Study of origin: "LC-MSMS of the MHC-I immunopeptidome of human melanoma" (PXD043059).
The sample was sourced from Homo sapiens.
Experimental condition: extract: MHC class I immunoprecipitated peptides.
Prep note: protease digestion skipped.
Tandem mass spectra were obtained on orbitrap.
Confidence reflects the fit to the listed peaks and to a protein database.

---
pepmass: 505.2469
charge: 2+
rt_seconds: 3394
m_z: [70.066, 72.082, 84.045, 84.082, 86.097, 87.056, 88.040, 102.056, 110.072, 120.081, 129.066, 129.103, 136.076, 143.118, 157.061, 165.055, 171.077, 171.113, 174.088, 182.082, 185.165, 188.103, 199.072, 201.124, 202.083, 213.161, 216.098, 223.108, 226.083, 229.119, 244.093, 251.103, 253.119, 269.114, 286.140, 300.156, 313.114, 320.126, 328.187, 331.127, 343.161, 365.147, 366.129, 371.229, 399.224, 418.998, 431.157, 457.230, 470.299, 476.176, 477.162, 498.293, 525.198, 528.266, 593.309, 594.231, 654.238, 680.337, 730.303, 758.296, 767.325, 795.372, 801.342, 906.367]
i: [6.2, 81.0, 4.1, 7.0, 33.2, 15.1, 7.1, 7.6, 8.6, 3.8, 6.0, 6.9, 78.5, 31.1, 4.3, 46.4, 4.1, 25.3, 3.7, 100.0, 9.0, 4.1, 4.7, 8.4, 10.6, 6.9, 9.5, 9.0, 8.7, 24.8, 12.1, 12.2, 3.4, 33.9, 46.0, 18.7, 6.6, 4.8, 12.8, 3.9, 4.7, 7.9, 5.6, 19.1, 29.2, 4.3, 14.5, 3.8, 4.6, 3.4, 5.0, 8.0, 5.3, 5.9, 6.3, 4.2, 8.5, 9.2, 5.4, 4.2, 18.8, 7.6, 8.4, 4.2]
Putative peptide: VADLVENSY, 99%
Elemental formula: C44H68N10O17; Theoretical neutral mass: 1008.4764 Da; Precursor error: +2.8 ppm; Explained intensity: 75%; Cleavages seen: 6 of 8; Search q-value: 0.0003; Organism: Homo sapiens; Measured neutral mass: 1008.479 Da
Explained peaks: immonium V (72.082), immonium E-H2O (84.045), immonium L/I (86.097), immonium N (87.056), immonium D (88.040), immonium E (102.056), immonium Y (136.076), a2 (143.118), b2 (171.113), int. NS-CO (174.088), y1 (182.082), int. LV-CO (185.165), int. DL-CO (201.124), int. NS (202.083), int. LV (213.161), int. EN-CO (216.098), int. EN-H2O (226.083), int. DL (229.119), int. EN (244.093), y2-H2O (251.103), y2 (269.114), b3 (286.140), int. ADL (300.156), int. ENS-H2O (313.114), int. DLV (328.187), int. ENS (331.127), int. VEN (343.161), y3-H2O (365.147), y3-NH3 (366.129), a4 (371.229), b4 (399.224), int. DLVE (457.230), a5 (470.299), b5 (498.293)